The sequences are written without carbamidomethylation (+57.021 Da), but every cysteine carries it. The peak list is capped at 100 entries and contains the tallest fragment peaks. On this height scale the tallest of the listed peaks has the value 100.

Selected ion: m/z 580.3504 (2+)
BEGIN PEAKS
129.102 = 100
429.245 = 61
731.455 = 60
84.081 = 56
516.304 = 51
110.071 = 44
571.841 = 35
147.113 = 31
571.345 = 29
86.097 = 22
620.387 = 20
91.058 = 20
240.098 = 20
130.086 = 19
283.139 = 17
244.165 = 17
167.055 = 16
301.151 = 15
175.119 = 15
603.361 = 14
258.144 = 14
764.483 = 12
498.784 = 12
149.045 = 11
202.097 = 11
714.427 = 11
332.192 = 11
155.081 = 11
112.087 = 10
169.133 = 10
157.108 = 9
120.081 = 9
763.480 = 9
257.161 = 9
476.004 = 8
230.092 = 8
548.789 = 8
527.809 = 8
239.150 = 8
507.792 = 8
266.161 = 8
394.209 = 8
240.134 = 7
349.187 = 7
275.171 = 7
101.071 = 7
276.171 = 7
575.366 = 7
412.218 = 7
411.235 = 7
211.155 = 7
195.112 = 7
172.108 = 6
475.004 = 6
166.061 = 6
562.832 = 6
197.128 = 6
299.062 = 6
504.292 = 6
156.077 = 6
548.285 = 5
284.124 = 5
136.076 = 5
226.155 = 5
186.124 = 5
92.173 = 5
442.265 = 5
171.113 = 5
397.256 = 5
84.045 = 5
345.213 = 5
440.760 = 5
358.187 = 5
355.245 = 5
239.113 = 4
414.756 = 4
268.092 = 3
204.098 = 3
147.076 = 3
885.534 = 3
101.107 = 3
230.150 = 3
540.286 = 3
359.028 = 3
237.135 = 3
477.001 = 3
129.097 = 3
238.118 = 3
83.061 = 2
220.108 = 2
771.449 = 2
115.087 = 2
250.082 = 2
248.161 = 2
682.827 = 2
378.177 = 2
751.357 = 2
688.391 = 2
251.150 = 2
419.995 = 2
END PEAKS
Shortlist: {"RVVTFKPGQK": 0.99}
Theoretical neutral mass: 1158.6873 Da
Mass error: -0.9 ppm
Share of listed intensity explained: 50%
Source protein: Integration host factor subunit alpha (ihfA, B6EN06)
Residues: 77-86
Taxon: Aliivibrio salmonicida
Residues whose order the peaks leave open: R1-V3, T4-F5
Fragment matches:
immonium Q-NH3	84.05
immonium K-NH3	84.08
immonium Q	101.07
immonium K	101.11
immonium R-NH3	112.09
immonium F	120.08
y(1)-H2O+	129.10
y(1)-NH3+	130.09
y(1)+	147.11
b(2)-NH3+	239.15
y(2)-H2O+	257.16
y(2)-NH3+	258.14
y(2)+	275.17
PGQ internal	283.14
y(3)+	332.19
b(3)+	355.25
y(4)-H2O+	411.24
y(4)-NH3+	412.22
b(7)++	414.76
y(4)+	429.25
b(9)-NH3++	498.78
precursor-H2O++	571.35
precursor-NH3++	571.84
a(5)+	575.37
b(5)+	603.36
b(6)-NH3+	714.43
b(6)+	731.46
b(8)+	885.53

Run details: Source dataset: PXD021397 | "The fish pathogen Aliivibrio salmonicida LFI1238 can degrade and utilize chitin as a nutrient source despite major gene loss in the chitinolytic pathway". Sample species: Aliivibrio salmonicida LFI1238. Sample conditions: strain: LFI1238; medium: minimal medium with 1% beta-chitin as sole carbon source; time: mid-exponential phase. Proteins were proteolysed with trypsin. Fragment spectra were generated by HCD and measured on Q Exactive.